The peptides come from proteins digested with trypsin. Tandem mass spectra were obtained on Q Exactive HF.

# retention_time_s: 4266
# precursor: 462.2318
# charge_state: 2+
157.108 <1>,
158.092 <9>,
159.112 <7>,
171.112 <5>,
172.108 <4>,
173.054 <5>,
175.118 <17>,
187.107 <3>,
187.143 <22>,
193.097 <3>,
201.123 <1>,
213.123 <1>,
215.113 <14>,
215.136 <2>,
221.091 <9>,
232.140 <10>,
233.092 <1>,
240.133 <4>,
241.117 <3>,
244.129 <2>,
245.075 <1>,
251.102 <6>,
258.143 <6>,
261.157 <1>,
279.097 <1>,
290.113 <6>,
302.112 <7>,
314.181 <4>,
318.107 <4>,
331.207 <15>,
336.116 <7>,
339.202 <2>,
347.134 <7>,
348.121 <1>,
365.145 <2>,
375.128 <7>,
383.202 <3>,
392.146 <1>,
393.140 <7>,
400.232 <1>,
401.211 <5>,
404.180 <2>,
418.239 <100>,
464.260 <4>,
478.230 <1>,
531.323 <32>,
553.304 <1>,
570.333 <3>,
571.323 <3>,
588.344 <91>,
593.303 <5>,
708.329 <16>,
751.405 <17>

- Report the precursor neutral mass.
  A neutral mass of 922.449 Da follows from (m/z − 1.00728) × 2.

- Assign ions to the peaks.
  y1 +R 175.118; y2 +G 232.140; y3 +V 331.207; y4 +S 418.239; y5 +I 531.323; y6 +G 588.344; y7 +Y 751.405; b2 +GD 173.054; b3 +Y 336.116; b4 +G 393.140; y1-18 157.108; y1-17 158.092; y2-17 215.113; y3-17 314.181; y4-18 400.232; y4-17 401.211; y6-18 570.333; y6-17 571.323; b3-18 318.107; b4-18 375.128; a4 365.145; internal SV-28 159.112; internal GI 171.112; internal SV 187.107; internal YG-28 193.097; internal IS 201.123; internal YG 221.091; internal GIS-18 240.133; internal SVG 244.129; internal DY-28 251.102; internal GIS 258.143; internal DY 279.097

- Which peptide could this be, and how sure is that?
  GDYGISVGR
Certainty: 99%

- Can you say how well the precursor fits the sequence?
  From the calculated m/z, 462.2327, an error of -1.9 ppm follows.